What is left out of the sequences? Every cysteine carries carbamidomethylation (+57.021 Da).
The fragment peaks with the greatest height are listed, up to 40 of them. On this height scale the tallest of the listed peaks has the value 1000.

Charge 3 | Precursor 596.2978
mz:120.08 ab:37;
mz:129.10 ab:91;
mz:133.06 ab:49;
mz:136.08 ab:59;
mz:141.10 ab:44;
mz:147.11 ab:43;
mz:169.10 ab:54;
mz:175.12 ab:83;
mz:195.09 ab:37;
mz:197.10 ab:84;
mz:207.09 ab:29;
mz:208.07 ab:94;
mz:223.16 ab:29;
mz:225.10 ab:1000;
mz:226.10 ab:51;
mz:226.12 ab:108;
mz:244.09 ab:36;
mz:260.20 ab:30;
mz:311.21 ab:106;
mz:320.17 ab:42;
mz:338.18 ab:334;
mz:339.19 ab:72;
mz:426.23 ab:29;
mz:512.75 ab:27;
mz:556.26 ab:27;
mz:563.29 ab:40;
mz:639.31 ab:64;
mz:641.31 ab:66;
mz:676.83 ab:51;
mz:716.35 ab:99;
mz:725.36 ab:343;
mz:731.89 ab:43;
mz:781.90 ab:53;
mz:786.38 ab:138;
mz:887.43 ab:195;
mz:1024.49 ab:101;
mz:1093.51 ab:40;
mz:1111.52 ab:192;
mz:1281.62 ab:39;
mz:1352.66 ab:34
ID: SHIPAGISHTFSFTER
Estimated confidence: 99%
Also possible: none in contention
Modified residues: none
Elemental formula: C80H119N23O24
Theoretical neutral mass: 1785.8798 Da
Precursor mass error: -4.6 ppm
From protein: Fucose binding lectin (B5AXH0)
Organism: Dicentrarchus labrax
Interpreted peaks:
mz:120.08 ab:37 <F immonium>;
mz:129.10 ab:91 <none>;
mz:133.06 ab:49 <none>;
mz:136.08 ab:59 <none>;
mz:141.10 ab:44 <internal PA-CO>;
mz:147.11 ab:43 <none>;
mz:169.10 ab:54 <internal PA>;
mz:175.12 ab:83 <y(1)>;
mz:195.09 ab:37 <none>;
mz:197.10 ab:84 <a(2)>;
mz:207.09 ab:29 <b(2)-H2O>;
mz:208.07 ab:94 <none>;
mz:223.16 ab:29 <none>;
mz:225.10 ab:1000 <b(2)>;
mz:226.10 ab:51 <none>;
mz:226.12 ab:108 <internal PAG>;
mz:244.09 ab:36 <none>;
mz:260.20 ab:30 <none>;
mz:311.21 ab:106 <none>;
mz:320.17 ab:42 <b(3)-H2O>;
mz:338.18 ab:334 <b(3)>;
mz:339.19 ab:72 <none>;
mz:426.23 ab:29 <internal PAGIS>;
mz:512.75 ab:27 <y(8)++>;
mz:556.26 ab:27 <y(9)++>;
mz:563.29 ab:40 <b(6)>;
mz:639.31 ab:64 <y(5)>;
mz:641.31 ab:66 <y(11)++>;
mz:676.83 ab:51 <y(12)++>;
mz:716.35 ab:99 <y(13)-H2O++>;
mz:725.36 ab:343 <y(13)++>;
mz:731.89 ab:43 <none>;
mz:781.90 ab:53 <y(14)++>;
mz:786.38 ab:138 <y(6)>;
mz:887.43 ab:195 <y(7)>;
mz:1024.49 ab:101 <y(8)>;
mz:1093.51 ab:40 <y(9)-H2O>;
mz:1111.52 ab:192 <y(9)>;
mz:1281.62 ab:39 <y(11)>;
mz:1352.66 ab:34 <y(12)>

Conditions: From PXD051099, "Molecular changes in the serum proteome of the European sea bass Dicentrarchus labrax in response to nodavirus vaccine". Derived from Dicentrarchus labrax. Proteins were cut into peptides with trypsin. For these measurements the instrument was Orbitrap Exploris 480.